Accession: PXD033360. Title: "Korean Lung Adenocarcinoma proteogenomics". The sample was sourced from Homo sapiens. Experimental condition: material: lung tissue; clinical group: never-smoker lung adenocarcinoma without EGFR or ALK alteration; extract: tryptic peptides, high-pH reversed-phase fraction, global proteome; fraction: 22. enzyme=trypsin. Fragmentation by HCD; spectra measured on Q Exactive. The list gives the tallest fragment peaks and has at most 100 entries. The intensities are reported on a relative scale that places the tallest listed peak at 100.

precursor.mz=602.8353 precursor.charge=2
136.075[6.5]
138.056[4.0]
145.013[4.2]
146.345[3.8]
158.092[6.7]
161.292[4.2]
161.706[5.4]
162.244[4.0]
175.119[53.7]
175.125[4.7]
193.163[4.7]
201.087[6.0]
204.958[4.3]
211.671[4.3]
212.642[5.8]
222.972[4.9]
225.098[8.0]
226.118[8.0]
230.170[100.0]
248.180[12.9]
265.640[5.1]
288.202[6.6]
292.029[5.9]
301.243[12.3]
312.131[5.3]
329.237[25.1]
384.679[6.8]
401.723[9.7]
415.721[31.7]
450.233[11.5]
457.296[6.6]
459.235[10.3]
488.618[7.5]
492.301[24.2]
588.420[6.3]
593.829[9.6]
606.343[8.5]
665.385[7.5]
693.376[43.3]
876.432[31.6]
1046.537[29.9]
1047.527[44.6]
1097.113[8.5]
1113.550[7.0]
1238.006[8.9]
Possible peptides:
1) [+229.1629]-VYNSHSLR: 98%
Mods: a TMT 6/10/11-plex tag on the N-terminus | Formula: C50[13C]4H86N15[15N]O15 | Theoretical neutral mass: 1203.6563 Da | Intensity explained: 64% | Bonds covered: 7 of 7 | Organism: Homo sapiens | Order taken from the database: none
Ion assignments: 175.119 (y1); 288.202 (y2); 876.432 (y7); 329.237 (b1); 492.301 (b2); 606.343 (b3); 693.376 (b4); 415.721 (b5^2+); 459.235 (b6^2+); 158.092 (y1-17); 450.233 (b6-18^2+); 301.243 (a1); 665.385 (a4); 593.829 (parent-18^2+); 225.098 (internal-SH); 312.131 (internal-SHS); 136.075 (Y immonium); 230.170 (tag ion)